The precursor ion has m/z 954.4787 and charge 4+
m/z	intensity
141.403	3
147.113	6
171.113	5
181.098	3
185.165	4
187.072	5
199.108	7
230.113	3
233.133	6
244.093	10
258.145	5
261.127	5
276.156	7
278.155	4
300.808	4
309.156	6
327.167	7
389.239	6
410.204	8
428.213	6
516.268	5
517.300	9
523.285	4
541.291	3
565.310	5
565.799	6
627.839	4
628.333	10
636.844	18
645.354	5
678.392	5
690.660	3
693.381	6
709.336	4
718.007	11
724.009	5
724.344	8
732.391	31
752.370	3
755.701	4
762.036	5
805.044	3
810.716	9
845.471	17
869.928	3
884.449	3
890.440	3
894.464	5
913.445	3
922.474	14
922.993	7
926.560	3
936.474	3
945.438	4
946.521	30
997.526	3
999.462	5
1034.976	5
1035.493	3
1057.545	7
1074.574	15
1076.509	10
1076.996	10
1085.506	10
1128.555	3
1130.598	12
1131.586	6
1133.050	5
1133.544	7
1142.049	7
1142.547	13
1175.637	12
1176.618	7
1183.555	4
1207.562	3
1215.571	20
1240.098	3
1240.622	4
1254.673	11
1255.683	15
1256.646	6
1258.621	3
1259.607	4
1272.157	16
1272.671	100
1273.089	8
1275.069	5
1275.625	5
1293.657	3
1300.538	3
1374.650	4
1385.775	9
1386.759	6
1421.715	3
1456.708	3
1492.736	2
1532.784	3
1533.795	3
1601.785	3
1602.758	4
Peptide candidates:
- VISH[+57.0215]AISEHVEDAGVHSGDATLM[+15.9949]LPTQTISQGAIEK (prob. 55%)
- [+57.0215]-VISHAISEHVEDAGVHSGDATLM[+15.9949]LPTQTISQGAIEK (prob. 15%)
Fragment matches (first sequence): 147.113 is y1; 276.156 is y2; 389.239 is y3; 517.300 is y5; 645.354 is y6; 732.391 is y7; 845.471 is y8; 946.521 is y9; 1074.574 is y10; 1175.637 is y11; 1272.671 is y12; 636.844 is y12++; 1385.775 is y13; 693.381 is y13++; 1532.784 is y14; 565.310 is b5; 678.392 is b6; 894.464 is b8; 516.268 is b9++; 1130.598 is b10; 565.799 is b10++; 1374.650 is b12; 1601.785 is b15; 869.928 is b16++; 913.445 is b17++; 999.462 is b19++; 1034.976 is b20++; 1085.506 is b21++; 724.009 is b21+++; 1142.049 is b22++; 1215.571 is b23++; 810.716 is b23+++; 258.145 is y2-H2O; 628.333 is y6-NH3; 1057.545 is y10-NH3; 1254.673 is y12-H2O; 627.839 is y12-H2O++; 1076.509 is b21-H2O++; 1133.050 is b22-H2O++; 185.165 is a2; 171.113 is internal PT-CO; 181.098 is internal PT-H2O; 187.072 is internal DA; 199.108 is internal PT; 230.113 is internal TQ; 233.133 is internal LM[+15.9949]-CO; 244.093 is internal DAG; 261.127 is internal LM[+15.9949]; 309.156 is internal PTQ-H2O; 327.167 is internal PTQ; 428.213 is internal PTQT; 724.344 is b21+++ isotope; 1133.544 is b22-H2O++ isotope; 1142.547 is b22++ isotope; 1255.683 is y12-H2O isotope; 1533.795 is y14 isotope

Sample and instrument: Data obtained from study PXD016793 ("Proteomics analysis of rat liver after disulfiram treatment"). Sample from Rattus norvegicus. Experimental condition: strain: Sprague-Dawley; material: liver; treatment: none (standard diet alone); dose: 0 mg/kg body weight; medium: standard diet; time: 12 weeks. Proteolysis: trypsin. Acquired on Q Exactive with HCD.